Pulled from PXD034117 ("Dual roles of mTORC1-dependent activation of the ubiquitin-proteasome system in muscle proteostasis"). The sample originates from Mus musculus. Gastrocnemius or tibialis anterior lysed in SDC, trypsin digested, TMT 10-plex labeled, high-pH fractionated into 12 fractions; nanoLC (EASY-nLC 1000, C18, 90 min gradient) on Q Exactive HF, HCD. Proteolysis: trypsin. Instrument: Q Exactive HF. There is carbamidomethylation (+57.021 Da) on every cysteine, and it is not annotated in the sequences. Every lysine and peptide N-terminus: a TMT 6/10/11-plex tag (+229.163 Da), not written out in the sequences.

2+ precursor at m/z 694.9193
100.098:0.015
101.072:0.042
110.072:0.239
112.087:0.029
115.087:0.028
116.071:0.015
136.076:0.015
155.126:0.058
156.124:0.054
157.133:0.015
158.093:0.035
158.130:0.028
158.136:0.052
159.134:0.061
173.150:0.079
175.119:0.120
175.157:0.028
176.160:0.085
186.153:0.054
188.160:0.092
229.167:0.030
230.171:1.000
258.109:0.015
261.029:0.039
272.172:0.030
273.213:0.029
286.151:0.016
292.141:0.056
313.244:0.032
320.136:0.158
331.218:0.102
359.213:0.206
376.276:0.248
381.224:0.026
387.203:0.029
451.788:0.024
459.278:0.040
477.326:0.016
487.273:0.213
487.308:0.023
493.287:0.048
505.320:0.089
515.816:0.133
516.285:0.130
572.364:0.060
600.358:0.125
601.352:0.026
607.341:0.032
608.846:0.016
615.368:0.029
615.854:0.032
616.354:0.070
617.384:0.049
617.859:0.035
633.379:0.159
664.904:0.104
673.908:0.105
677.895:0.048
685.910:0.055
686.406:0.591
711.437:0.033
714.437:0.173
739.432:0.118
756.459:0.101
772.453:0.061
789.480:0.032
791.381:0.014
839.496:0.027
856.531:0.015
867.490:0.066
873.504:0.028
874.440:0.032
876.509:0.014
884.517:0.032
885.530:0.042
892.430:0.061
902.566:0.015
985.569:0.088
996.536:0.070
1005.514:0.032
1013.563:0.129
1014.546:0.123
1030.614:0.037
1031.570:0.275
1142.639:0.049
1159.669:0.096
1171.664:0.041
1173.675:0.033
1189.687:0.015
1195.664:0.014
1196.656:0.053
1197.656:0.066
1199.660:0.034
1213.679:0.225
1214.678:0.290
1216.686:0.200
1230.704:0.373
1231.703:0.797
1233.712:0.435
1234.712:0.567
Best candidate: EQLRQEK
Chance of being right: 99%
Modified residues: only the fixed ones; Monoisotopic mass: 1387.8189 Da; Explained intensity: 39%; Bonds covered: 6 of 6; Protein match: Plectin (Plec, Q9QXS1); Protein positions: 1391-1397; Residues the ladder does not order: none
Fragment matches: 376.28 y1+, 505.32 y2+, 633.38 y3+, 789.48 y4+, 902.57 y5+, 451.79 y5++, 515.82 y6++, 359.21 b1+, 487.27 b2+, 600.36 b3+, 756.46 b4+, 884.52 b5+, 1013.56 b6+, 487.31 y2-H2O+, 615.37 y3-H2O+, 616.35 y3-NH3+, 772.45 y4-NH3+, 885.53 y5-NH3+, 739.43 b4-NH3+, 867.49 b5-NH3+, 996.54 b6-NH3+, 331.22 a1+, 459.28 a2+, 572.36 a3+, 985.57 a6+, 685.91 precursor-H2O++, 686.41 precursor-NH3++, 101.07 Imm-Q, 112.09 Imm-R-NH3, 230.17 intact tag